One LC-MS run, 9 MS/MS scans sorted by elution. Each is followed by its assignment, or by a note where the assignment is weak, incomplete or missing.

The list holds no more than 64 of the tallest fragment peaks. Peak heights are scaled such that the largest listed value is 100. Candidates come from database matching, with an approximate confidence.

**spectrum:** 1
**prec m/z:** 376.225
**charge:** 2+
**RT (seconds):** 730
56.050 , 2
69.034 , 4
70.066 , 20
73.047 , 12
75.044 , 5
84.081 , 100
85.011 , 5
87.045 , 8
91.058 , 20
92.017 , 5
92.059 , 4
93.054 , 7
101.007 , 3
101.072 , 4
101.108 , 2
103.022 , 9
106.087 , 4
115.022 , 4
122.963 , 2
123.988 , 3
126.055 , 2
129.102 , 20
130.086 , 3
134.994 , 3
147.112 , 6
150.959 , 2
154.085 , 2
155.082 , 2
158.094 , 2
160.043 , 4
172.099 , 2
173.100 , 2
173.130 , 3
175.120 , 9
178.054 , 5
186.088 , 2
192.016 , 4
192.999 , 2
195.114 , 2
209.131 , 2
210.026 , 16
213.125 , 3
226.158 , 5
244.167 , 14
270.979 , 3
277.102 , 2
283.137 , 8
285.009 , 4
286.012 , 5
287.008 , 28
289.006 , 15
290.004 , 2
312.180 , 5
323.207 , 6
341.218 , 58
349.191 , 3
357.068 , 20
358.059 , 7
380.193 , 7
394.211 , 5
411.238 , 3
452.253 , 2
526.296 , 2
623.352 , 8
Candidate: KPGQPPK
Probability correct: 95%
Next best: none in contention
Monoisotopic mass: 750.4388 Da
Bond coverage: 5 of 6
Observed mass: 750.435 Da
Labelled peaks:
- immonium K-17, 84.08
- y3, 341.22
- immonium P, 70.07
- y1-18, 129.10
- y2, 244.17
- y6, 623.35
- PGQP internal, 380.19
- y1, 147.11
- y3-18, 323.21
- y6^2, 312.18
- b2, 226.16
- b4-17, 394.21
- immonium Q, 101.07
- b4, 411.24
- y1-17, 130.09
- a1, 101.11
- b2-17, 209.13
- y5, 526.30
- y4-17, 452.25

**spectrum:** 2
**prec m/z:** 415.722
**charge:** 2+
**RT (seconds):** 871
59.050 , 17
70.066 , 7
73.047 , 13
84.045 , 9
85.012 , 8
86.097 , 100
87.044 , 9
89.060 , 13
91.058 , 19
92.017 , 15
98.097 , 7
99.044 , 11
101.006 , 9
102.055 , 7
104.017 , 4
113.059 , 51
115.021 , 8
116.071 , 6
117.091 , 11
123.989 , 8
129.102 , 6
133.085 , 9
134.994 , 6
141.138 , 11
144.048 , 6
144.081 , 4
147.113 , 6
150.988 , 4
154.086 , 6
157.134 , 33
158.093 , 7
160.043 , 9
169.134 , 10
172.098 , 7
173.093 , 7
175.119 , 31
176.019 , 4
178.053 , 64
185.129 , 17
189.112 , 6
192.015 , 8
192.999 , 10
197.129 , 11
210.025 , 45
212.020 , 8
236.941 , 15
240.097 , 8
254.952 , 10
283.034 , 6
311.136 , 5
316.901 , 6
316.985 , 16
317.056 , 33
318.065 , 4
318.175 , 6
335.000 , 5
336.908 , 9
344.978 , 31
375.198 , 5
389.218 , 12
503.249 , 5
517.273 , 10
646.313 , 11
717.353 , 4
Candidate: LAEQAE[Methyl]R
Probability correct: 70%
Next best: something unlisted (prob. 30%)
Observed mass: 829.429 Da
Labelled peaks:
- immonium L/I, 86.10
- a2, 157.13
- y1, 175.12
- b2, 185.13
- y3, 389.22
- y5, 646.31
- y4, 517.27
- immonium E-18, 84.05
- y1-17, 158.09
- immonium E, 102.06
- y2, 318.18
- y6, 717.35

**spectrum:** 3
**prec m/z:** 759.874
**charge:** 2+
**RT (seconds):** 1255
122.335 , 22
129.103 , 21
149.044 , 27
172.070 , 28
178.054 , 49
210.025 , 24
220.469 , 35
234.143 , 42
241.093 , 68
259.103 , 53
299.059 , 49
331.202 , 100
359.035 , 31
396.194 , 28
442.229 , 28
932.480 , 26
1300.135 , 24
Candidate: GNSVTQGVDTTQPSK
Probability correct: 90%
Next best: none in contention
Monoisotopic mass: 1517.7322 Da
Bond coverage: 5 of 14
Observed mass: 1517.733 Da
Labelled peaks:
- y3, 331.20
- b3-18, 241.09
- b3, 259.10
- y2, 234.14
- y4-17, 442.23
- b2, 172.07
- y9, 932.48
- y1-18, 129.10

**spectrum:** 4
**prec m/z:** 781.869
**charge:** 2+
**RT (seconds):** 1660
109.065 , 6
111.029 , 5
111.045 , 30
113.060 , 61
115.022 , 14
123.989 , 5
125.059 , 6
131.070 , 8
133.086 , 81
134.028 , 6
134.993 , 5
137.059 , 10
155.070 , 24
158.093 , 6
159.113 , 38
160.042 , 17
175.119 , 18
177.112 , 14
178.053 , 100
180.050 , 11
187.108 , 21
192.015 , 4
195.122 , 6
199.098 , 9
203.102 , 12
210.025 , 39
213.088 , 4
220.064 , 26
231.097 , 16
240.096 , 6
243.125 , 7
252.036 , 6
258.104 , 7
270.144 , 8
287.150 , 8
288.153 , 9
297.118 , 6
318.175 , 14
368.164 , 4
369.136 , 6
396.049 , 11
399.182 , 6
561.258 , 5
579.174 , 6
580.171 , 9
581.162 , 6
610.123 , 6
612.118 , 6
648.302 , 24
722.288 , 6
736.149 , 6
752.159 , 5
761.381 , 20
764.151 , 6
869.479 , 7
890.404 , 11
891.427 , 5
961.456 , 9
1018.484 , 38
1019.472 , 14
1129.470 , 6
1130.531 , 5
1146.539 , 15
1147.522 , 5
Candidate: SVTEQGAELSNEE[Methyl]R
Probability correct: 80%
Next best: SVTEQGAELSNE[Methyl]ER (prob. 5%)
Observed mass: 1561.723 Da
Labelled peaks (best match):
- y9, 1018.48
- a2, 159.11
- y5, 648.30
- b2, 187.11
- y6, 761.38
- y1, 175.12
- y10, 1146.54
- y2, 318.18
- y7, 890.40
- y8, 961.46
- b3, 288.15
- b3-18, 270.14
- b4-18, 399.18
- y1-17, 158.09
- y4, 561.26

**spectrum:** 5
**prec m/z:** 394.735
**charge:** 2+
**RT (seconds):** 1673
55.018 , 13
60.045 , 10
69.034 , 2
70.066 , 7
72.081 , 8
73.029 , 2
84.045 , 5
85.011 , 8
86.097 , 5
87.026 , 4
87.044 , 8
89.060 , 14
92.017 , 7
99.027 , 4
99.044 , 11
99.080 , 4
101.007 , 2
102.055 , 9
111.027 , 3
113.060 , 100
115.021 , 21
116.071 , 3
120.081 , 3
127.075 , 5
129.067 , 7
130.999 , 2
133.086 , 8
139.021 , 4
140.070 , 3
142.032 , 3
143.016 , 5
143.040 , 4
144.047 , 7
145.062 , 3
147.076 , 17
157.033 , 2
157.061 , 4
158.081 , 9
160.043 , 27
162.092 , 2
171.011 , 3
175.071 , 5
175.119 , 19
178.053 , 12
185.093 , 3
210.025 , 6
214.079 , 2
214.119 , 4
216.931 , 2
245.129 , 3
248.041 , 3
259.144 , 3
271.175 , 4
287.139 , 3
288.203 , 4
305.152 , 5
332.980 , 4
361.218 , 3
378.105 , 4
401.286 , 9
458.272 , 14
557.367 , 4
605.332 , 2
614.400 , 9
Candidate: SSGGVLLR
Probability correct: 98%
Next best: none in contention
Monoisotopic mass: 787.4552 Da
Bond coverage: 5 of 7
Observed mass: 787.455 Da
Labelled peaks:
- y1, 175.12
- a2, 147.08
- a1, 60.05
- y3, 401.29
- y6, 614.40
- immonium V, 72.08
- b2, 175.07
- immonium L/I, 86.10
- y2, 288.20
- y2-17, 271.18
- b2-18, 157.06
- y5, 557.37
- GGV internal, 214.12
- b3-18, 214.08

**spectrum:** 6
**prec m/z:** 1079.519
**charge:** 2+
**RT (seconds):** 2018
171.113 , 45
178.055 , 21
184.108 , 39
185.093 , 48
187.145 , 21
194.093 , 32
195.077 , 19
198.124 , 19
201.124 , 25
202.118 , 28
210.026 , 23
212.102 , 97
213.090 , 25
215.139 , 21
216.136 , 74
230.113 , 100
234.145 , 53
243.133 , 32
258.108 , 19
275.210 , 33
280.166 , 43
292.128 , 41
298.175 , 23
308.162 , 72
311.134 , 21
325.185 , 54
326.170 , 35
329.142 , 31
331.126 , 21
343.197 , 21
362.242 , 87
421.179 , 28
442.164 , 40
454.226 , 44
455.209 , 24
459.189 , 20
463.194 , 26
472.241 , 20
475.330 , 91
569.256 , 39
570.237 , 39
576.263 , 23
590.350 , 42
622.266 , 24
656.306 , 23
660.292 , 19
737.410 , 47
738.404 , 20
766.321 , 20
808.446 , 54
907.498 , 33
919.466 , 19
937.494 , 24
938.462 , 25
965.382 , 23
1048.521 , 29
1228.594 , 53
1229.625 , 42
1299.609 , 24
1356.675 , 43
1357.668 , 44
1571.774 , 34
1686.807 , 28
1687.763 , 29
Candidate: QTIEN[Deamidated]SQGAYQEAFDISKK
Probability correct: 80%
Next best: QTIENSQGAYQ[Deamidated]EAFDISKK (prob. 15%)
Organism: Mus musculus
Observed mass: 2157.023 Da
Labelled peaks (best match):
- b2, 230.11
- b2-18, 212.10
- y4, 475.33
- y3, 362.24
- SK internal, 216.14
- b3-18, 325.19
- y7, 808.45
- y6, 737.41
- b4-18, 454.23
- y12+i, 1357.67
- y12, 1356.68
- y5, 590.35
- YQ internal, 292.13
- b5-17, 570.24
- b5-18, 569.26
- b3-17, 326.17
- y14, 1571.77
- y2, 275.21
- IE internal, 243.13
- y9-17, 1048.52
- y15, 1686.81
- a2, 202.12
- IS internal, 201.12
- b2-17, 213.09
- b4-17, 455.21
- y8, 937.49
- TI-28 internal, 187.15
- TI internal, 215.14
- N[Deamidated]SQ internal, 331.13
- b3, 343.20
- b4, 472.24
- SK-18 internal, 198.12
- QE internal, 258.11

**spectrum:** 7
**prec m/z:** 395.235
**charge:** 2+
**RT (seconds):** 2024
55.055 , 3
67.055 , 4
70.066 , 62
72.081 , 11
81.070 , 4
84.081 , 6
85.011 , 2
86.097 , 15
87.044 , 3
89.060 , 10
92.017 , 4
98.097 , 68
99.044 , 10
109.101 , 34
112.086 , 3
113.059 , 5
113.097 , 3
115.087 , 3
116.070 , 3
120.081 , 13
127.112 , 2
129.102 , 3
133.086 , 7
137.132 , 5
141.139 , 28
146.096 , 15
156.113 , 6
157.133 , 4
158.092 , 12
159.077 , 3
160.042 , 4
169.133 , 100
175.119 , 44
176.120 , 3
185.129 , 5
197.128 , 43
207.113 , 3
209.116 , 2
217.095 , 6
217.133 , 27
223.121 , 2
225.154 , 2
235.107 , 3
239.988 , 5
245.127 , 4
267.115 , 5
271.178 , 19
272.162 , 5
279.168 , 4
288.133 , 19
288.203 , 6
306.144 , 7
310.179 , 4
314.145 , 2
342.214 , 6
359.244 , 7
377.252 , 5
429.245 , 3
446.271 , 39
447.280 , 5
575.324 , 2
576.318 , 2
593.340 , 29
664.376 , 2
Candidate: [Delta:H(2)C(2)]-VAFSALR
Probability correct: 90%
Next best: none in contention
Monoisotopic mass: 788.4545 Da
Bond coverage: 5 of 6
Observed mass: 788.455 Da
Labelled peaks:
- a2, 169.13
- a1, 98.10
- y1, 175.12
- b2, 197.13
- y4, 446.27
- y5, 593.34
- AFS-18 internal, 288.13
- y2-17, 271.18
- immonium L/I, 86.10
- immonium F, 120.08
- y1-17, 158.09
- immonium V, 72.08
- AFS internal, 306.14
- y3-17, 342.21
- y2, 288.20
- AL internal, 185.13
- SAL internal, 272.16
- AL-28 internal, 157.13
- immonium R-17, 112.09
- y1+i, 176.12
- FS-28 internal, 207.11
- SA internal, 159.08
- FS internal, 235.11
- y4-17, 429.25
- y5-18, 575.32
- y5-17, 576.32
- y6, 664.38

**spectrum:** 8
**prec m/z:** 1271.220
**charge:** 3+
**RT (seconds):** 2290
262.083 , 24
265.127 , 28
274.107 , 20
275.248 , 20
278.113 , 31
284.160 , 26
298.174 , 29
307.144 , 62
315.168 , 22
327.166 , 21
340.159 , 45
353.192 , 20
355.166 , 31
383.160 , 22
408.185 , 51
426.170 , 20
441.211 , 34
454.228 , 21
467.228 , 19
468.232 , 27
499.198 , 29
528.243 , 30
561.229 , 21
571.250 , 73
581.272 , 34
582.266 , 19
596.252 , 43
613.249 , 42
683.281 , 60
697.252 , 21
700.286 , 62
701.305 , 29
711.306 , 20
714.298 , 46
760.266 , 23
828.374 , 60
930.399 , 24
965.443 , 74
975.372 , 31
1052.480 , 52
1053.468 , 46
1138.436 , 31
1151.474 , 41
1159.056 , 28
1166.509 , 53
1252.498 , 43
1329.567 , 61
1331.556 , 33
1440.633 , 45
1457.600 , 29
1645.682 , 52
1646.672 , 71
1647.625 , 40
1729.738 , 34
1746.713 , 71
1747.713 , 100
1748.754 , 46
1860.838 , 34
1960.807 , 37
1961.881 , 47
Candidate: MADPRQEFDTMEDHAGDYTLLQDQEGDMDHGLK as its M+3 isotope
Probability correct: 60%
Next best: something unlisted (prob. 40%)
Observed mass: 3810.638 Da (M+3 peak)
Labelled peaks:
- b30^2, 1746.71
- b7, 828.37
- y7^2, 408.19
- y19^2, 1053.47
- b10^2, 596.25
- y17-17, 1960.81
- b23-18^2, 1331.56

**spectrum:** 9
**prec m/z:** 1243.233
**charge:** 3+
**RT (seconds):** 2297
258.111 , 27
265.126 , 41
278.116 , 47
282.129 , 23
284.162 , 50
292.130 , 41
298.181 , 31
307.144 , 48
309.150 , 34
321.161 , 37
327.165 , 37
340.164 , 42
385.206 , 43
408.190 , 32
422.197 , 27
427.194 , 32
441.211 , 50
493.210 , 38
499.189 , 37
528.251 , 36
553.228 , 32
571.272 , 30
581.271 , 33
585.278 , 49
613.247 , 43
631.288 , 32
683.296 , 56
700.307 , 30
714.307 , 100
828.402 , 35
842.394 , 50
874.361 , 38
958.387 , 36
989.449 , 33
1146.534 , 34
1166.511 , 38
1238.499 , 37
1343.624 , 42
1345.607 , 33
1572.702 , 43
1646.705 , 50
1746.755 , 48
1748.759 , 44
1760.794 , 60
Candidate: TPQNSADC[Carbamidomethyl]TYNLSSTLTLTSTQYNSHKEYTC[Propionamide]K
Probability correct: 40%
Next best: something unlisted (prob. 60%)
Observed mass: 3726.677 Da
Labelled peaks:
- b7, 714.31
- y14, 1760.79
- b4, 441.21
- y6, 842.39
- y4, 585.28
- y12, 1572.70
- y10, 1343.62
- PQN internal, 340.16
- y2, 321.16
- b3, 327.17
- b5, 528.25
- b3-18, 309.15
- b6-18, 581.27
- PQNS internal, 427.19

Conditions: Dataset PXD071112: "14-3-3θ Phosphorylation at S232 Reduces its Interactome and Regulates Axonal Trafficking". Sampled organism(s): Mus musculus. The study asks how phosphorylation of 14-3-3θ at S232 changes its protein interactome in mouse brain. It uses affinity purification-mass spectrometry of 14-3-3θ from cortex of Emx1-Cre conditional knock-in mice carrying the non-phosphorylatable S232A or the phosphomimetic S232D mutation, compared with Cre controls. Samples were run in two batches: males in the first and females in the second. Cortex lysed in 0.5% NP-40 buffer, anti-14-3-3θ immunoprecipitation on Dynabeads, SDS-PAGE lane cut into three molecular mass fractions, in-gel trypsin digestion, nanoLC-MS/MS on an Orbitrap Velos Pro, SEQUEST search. enzyme=trypsin. Measured on LTQ Orbitrap Velos (HCD).